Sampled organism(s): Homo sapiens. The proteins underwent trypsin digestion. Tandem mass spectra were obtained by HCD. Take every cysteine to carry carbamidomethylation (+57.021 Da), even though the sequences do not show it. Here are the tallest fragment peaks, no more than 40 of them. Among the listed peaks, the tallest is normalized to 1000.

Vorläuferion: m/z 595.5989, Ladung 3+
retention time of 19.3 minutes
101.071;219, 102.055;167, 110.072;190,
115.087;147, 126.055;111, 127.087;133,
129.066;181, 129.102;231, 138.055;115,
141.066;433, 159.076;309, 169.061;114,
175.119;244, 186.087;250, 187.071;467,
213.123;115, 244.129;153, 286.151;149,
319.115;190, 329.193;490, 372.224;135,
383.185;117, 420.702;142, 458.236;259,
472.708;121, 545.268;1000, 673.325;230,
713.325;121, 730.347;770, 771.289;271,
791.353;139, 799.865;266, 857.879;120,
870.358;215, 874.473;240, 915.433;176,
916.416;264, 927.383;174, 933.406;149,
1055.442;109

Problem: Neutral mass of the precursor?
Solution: 1783.775 Da, i.e. (m/z − 1.00728) × 3.

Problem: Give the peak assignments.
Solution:
101.071 → imm. Q
102.055 → imm. E
110.072 → imm. H
159.076 → a2
169.061 → b2-18
175.119 → y1
186.087 → int(GQ)
187.071 → b2
329.193 → y3
420.702 → y8-18^2
458.236 → y4
545.268 → y5
673.325 → y6
713.325 → y7-17
730.347 → y7
771.289 → b8
791.353 → y16-17^2
799.865 → y16^2
870.358 → b9
915.433 → y9
927.383 → b10
1055.442 → b11

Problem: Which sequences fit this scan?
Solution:
- ADSSGHSQ(deam)VGQGQSEGPR | very strong, 99%